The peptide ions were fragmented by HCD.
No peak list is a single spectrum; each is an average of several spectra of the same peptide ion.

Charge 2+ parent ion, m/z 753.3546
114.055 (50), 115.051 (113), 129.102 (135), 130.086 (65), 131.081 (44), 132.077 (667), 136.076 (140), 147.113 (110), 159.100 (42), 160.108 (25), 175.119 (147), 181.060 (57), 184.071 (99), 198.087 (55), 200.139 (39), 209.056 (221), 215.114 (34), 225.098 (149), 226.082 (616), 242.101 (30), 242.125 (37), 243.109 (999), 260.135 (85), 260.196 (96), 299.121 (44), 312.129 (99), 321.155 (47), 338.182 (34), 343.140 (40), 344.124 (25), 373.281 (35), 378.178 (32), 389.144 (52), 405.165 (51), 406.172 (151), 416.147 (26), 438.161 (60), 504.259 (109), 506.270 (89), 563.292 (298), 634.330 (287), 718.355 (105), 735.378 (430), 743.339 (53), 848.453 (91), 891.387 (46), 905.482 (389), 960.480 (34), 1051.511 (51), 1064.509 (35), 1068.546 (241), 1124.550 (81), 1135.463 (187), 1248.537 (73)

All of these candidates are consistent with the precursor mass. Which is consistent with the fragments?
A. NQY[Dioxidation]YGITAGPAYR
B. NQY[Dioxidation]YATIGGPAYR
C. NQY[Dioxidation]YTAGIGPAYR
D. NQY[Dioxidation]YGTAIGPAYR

A fits best.

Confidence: confident
Marked peaks:
175.119,y1
338.182,y2
506.270,y4
563.292,y5
634.330,y6
735.378,y7
848.453,y8
905.482,y9
1068.546,y10
243.109,b2
438.161,b3
321.155,y2-NH3
718.355,y7-NH3
1051.511,y10-NH3
225.098,b2-H2O
226.082,b2-NH3
215.114,a2
416.147,internal-Y[Dioxidation]YG
136.076,Imm-Y